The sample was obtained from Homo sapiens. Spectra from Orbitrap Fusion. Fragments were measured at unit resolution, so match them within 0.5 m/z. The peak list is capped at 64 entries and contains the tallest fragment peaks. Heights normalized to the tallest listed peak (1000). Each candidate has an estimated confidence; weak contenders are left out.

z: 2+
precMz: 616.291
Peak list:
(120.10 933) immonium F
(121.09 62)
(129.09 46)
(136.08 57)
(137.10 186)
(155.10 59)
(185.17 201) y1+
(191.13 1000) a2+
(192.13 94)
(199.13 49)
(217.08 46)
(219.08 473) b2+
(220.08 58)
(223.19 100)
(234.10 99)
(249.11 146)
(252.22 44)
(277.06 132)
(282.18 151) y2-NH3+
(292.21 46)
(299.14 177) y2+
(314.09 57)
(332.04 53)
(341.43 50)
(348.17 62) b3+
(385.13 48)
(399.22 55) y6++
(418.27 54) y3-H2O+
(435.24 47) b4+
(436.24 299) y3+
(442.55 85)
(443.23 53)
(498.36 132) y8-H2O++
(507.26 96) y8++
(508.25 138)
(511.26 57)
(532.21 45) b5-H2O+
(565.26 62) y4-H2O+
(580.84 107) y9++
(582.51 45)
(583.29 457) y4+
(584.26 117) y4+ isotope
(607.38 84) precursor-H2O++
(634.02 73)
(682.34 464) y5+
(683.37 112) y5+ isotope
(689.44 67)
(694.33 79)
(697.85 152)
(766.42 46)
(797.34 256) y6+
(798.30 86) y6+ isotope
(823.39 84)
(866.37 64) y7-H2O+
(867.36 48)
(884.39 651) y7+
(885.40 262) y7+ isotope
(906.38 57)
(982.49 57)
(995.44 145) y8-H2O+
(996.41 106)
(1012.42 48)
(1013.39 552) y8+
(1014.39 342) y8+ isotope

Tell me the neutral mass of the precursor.
The calculation (m/z − 1.00728) × 2 returns 1230.567 Da.

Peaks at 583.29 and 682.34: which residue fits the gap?
Observed 99.05, residue mass 99.07, matched to valine (V).

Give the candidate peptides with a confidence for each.
  AFESDVFHNR[Label:13C(6)15N(4)] [99%]

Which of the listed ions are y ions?
y1, y2, y3, y4, y5, y6, y7, y8 and y9.

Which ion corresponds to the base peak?
m/z: 191.13 | Ion: a2+ | Description: the first 2 residues (AF), charge 1+, minus CO